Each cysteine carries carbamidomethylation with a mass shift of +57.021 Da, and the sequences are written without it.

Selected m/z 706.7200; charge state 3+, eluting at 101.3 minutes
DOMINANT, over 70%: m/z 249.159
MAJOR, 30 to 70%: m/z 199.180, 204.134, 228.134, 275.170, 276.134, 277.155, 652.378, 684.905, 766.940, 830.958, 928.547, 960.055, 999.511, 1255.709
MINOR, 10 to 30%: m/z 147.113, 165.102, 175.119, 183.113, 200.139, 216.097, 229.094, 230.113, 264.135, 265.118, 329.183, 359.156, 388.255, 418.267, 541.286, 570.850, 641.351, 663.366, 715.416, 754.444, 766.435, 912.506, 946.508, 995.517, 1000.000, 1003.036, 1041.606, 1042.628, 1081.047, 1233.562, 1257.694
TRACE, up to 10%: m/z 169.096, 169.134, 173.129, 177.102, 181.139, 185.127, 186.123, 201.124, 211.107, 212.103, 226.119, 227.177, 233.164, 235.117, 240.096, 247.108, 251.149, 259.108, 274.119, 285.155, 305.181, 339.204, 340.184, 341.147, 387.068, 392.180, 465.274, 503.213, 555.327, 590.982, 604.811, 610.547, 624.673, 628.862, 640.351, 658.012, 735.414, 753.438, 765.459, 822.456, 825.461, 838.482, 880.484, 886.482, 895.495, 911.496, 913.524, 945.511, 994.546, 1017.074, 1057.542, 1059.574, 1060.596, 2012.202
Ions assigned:
mz,ion
147.113,y1
186.123,y2-H2O
200.139,a2
204.134,y2
211.107,b2-NH3
228.134,b2
275.170,y3
329.183,b3
341.147,TQE-H2O internal
359.156,TQE internal
388.255,y4
392.180,YLD internal
570.850,y11++
684.905,y13++
715.416,y7
766.435,y14++
766.940,y14++ M+1
830.958,y15++
886.482,y16-NH3++
928.547,y9
945.511,y17++
1255.709,y12
Candidate sequences:
#1 INTQEYLDVLGRPMVLAGK at M+1 - 90%
Elemental formula: C94H157N25O28S
Matched intensity: 33%
Backbone bonds with an ion: 13 of 18
Protein's organism: Homo sapiens
Neutral mass: 2117.138 Da (M+1 peak)
Order not shown by the fragments: I1-N2, V9-L10, G11-R12, P13-V15

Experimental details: Sample from Homo sapiens. Recorded for this sample: material: cultured cells; fraction: HILIC fraction 12. Proteins were proteolysed with trypsin. Precursor fragmentation: HCD.